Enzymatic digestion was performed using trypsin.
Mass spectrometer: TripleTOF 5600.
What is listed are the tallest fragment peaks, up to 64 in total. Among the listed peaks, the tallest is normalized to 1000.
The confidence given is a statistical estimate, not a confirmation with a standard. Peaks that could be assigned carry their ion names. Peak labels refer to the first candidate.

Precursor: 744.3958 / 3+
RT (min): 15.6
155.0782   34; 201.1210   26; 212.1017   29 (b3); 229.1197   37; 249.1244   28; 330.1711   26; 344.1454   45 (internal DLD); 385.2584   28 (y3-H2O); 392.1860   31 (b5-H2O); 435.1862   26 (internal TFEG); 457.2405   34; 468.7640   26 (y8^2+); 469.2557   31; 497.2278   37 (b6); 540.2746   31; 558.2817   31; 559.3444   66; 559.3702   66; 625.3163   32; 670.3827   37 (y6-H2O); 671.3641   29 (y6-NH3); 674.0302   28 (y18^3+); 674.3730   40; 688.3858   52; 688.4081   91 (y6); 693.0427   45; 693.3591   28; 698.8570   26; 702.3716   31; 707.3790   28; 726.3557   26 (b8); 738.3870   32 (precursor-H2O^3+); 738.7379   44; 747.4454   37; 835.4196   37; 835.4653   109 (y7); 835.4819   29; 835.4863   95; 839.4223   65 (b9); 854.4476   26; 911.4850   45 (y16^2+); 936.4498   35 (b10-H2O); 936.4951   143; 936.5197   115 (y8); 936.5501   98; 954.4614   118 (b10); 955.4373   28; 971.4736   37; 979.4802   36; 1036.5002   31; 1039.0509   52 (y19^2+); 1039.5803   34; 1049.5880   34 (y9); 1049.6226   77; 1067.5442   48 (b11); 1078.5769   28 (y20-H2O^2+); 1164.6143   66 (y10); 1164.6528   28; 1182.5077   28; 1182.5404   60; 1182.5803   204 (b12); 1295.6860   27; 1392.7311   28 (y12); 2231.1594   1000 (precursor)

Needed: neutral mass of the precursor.
Taking the proton mass 1.00728 off the m/z and then multiplying by 3 gives 2230.166 Da.

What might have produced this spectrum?
GPGPTSQTLDLDITFEGVQKK (99%)